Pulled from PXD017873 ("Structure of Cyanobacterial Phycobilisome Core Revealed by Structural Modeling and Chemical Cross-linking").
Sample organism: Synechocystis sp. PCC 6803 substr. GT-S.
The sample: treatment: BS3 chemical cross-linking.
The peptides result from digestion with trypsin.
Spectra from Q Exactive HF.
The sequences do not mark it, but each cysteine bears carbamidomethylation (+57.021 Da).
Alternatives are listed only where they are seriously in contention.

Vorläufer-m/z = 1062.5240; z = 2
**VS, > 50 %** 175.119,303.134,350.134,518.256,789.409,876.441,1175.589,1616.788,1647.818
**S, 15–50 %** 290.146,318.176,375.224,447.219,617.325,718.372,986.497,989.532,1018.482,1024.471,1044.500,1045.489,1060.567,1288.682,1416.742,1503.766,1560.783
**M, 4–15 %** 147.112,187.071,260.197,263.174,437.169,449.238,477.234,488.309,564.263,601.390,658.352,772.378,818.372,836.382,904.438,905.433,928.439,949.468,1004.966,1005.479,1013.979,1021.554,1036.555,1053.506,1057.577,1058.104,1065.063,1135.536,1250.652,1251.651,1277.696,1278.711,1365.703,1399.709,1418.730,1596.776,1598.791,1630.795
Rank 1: unidentified
Observed mass: 2123.033 Da